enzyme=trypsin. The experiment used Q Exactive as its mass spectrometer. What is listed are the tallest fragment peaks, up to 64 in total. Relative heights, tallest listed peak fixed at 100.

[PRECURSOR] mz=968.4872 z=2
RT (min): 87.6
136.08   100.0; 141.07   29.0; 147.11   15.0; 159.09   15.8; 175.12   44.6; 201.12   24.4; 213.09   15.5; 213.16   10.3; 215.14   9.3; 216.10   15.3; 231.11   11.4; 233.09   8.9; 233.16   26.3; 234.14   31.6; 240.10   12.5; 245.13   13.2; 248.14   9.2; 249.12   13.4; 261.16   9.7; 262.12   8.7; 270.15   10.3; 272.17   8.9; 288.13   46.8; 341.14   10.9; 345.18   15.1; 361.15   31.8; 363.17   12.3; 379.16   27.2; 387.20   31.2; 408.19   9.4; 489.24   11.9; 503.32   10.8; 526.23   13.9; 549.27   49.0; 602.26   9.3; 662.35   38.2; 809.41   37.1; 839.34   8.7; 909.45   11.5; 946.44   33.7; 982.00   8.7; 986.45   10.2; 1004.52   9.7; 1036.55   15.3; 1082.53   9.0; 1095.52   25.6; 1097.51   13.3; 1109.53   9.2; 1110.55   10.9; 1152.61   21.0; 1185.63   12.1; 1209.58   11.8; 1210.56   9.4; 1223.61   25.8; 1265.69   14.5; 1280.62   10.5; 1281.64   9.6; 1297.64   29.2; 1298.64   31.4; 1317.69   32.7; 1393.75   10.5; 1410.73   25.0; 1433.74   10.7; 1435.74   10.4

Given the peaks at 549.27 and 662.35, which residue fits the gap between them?
The spacing of 113.08 matches leucine or isoleucine (L/I), whose residue mass is 113.08.

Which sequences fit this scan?
YSQFINFNIFLWESK (firm)

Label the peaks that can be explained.
y1 = 147.11 | y2 = 234.14 | y4 = 549.27 | y5 = 662.35 | y6 = 809.41 | y8 = 1036.55 | y10 = 1297.64 | y11 = 1410.73 | b3 = 379.16 | b4 = 526.23 | y3-18 = 345.18 | y10-17 = 1280.62 | b2-18 = 233.09 | b3-18 = 361.15 | b9-18 = 1109.53 | internal-SQF = 363.17 | internal-INFN = 489.24 | immonium Y = 136.08 | immonium W = 159.09 | y10 M+1 = 1298.64

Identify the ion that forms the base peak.
At m/z 136.08 the ion is immonium Y, which denotes the immonium ion of tyrosine.